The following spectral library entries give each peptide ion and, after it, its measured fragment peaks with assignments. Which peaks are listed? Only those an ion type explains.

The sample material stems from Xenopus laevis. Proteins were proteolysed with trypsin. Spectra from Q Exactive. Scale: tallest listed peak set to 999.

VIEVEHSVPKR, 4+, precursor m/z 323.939
m_z:102.0550; height:259; label:imm. E,
m_z:110.0710; height:425; label:imm. H,
m_z:175.1190; height:719; label:y1,
m_z:185.1650; height:693; label:a2,
m_z:201.1230; height:383; label:int. EV-28,
m_z:213.1600; height:150; label:b2,
m_z:215.1390; height:414; label:int. IE-28,
m_z:226.1560; height:87; label:int. PK,
m_z:229.1180; height:168; label:int. EV,
m_z:243.1340; height:338; label:int. IE,
m_z:267.1100; height:156; label:int. EH,
m_z:303.2140; height:177; label:y2,
m_z:353.2130; height:275; label:y6-18^2+,
m_z:362.2160; height:915; label:y6^2+,
m_z:400.2660; height:999; label:y3,
m_z:417.7330; height:446; label:y7-18^2+,
m_z:426.7380; height:490; label:y7^2+,
m_z:476.2720; height:561; label:y8^2+,
m_z:499.3370; height:175; label:y4,
m_z:531.7890; height:694; label:y9-18^2+,
m_z:540.7930; height:937; label:y9^2+,
m_z:586.3670; height:682; label:y5,
m_z:723.4200; height:161; label:y6
Match confidence: 0.99

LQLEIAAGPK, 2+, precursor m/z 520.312
m_z:86.0970; height:999; label:imm. L/I,
m_z:102.0550; height:11; label:imm. E,
m_z:214.1550; height:76; label:a2,
m_z:225.1230; height:207; label:b2-17,
m_z:226.1550; height:10; label:y2-18,
m_z:242.1500; height:555; label:b2,
m_z:244.1650; height:65; label:y2,
m_z:301.1870; height:155; label:y3,
m_z:355.2350; height:27; label:b3,
m_z:372.2250; height:108; label:y4,
m_z:385.2080; height:13; label:int. EIAA,
m_z:443.2610; height:136; label:y5,
m_z:454.7630; height:211; label:y9-18^2+,
m_z:484.2750; height:11; label:b4,
m_z:556.3450; height:154; label:y6,
m_z:667.3800; height:12; label:y7-18,
m_z:685.3880; height:287; label:y7,
m_z:798.4710; height:829; label:y8,
m_z:909.5050; height:124; label:y9-17
Match confidence: 0.99